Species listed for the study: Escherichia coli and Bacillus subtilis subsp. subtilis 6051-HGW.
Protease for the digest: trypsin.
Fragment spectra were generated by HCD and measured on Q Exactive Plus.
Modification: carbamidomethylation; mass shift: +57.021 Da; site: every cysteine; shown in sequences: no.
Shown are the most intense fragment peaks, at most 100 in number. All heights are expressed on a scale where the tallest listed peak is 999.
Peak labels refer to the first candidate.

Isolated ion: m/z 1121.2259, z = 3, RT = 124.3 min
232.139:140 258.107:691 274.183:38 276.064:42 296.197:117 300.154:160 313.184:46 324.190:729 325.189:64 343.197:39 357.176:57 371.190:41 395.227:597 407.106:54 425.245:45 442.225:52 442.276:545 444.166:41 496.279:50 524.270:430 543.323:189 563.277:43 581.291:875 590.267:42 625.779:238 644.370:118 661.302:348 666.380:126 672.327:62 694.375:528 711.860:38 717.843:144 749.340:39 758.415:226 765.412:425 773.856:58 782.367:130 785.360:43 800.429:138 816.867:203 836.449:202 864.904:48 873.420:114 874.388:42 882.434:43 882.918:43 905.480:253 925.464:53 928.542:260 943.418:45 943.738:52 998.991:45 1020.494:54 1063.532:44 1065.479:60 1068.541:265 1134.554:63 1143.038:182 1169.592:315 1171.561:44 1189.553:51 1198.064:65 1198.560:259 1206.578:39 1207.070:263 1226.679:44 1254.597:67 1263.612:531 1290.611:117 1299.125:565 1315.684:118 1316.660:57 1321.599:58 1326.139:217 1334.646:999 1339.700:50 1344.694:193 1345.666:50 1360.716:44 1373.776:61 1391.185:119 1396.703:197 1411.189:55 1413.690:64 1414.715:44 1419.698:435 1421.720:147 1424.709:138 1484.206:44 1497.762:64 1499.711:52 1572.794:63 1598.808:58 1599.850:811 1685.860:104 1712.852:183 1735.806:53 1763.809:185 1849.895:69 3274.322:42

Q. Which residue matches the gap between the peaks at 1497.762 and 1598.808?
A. Delta = 101.046; match: threonine (T) (residue mass 101.048).

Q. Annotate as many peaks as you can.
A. 232.14 [y2], 442.28 [y4], 543.32 [y5], 644.37 [y6], 758.42 [y7], 905.48 [y8], 1068.54 [y9], 1169.59 [y10], 1339.70 [y12], 1497.76 [y14], 1598.81 [y15], 1712.85 [y16], 925.46 [y17++], 998.99 [y18++], 1143.04 [y21++], 1207.07 [y22++], 1263.61 [y23++], 1299.13 [y24++], 1334.65 [y25++], 1391.19 [y26++], 1419.70 [y27++], 1484.21 [y28++], 324.19 [b3], 395.23 [b4], 524.27 [b5], 581.29 [b6], 694.38 [b7], 765.41 [b8], 836.45 [b9], 882.43 [b17++], 425.25 [y4-NH3], 1198.06 [y22-H2O++], 1198.56 [y22-NH3++], 1254.60 [y23-H2O++], 1290.61 [y24-NH3++], 1326.14 [y25-NH3++], 1411.19 [y27-NH3++], 563.28 [b6-H2O], 873.42 [b17-H2O++], 296.20 [a3], 666.38 [a7], 258.11 [AEG internal], 300.15 [VAE internal], 313.18 [AIQ internal], 357.18 [VAEG internal], 371.19 [AEGI internal]

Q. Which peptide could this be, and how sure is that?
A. (pyro)-QLVAEGIAAIQCGAFHNTTGGLTYFNTTPLGR
P(correct): 0.99
Competing matches: none

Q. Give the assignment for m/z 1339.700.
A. m/z 1339.700, ion y12, the last 12 residues (GLTYFNTTPLGR), charge 1+.

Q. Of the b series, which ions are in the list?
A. b3, b4, b5, b6, b7, b8, b9 and b17.

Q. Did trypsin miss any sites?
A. No missed cleavages.